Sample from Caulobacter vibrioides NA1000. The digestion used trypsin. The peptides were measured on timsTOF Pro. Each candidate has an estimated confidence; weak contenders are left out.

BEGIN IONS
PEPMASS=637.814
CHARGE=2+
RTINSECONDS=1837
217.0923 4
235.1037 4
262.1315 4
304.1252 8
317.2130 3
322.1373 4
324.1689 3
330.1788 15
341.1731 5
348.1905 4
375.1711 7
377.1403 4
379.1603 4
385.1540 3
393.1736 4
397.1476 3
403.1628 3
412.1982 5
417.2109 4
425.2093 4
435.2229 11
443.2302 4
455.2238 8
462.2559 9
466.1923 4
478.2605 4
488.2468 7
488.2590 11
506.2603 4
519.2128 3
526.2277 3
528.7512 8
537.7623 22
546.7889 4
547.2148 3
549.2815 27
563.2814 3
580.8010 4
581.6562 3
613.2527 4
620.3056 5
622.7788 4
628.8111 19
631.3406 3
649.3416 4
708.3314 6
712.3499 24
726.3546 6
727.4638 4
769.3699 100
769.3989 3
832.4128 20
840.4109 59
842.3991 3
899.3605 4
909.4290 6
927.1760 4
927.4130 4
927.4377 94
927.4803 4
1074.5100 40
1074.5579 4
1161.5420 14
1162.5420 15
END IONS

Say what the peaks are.
y4 462.2559, y5 549.2815, y6 712.3499, y7 769.3699, y8 840.4109, y9 927.4377, y10 1074.5100, y10^2 537.7623, y11 1161.5420, b3 348.1905, b4 435.2229, b5 506.2603, b6 563.2814, y8-NH3^2 412.1982, y9-H2O 909.4290, y9-H2O^2 455.2238, y10-H2O^2 528.7512, b3-H2O 330.1788, b4-H2O 417.2109, b5-H2O 488.2468, b7-H2O 708.3314, parent-H2O^2 628.8111, internal SFS 322.1373, internal SAGY 379.1603, internal SFSA 393.1736, y11 13C 1162.5420

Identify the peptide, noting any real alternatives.
LSFSAGYSSIDK (confident, 99%)

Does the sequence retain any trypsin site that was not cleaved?
There are none.

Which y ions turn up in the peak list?
y4, y5, y6, y7, y8, y9, y10 and y11.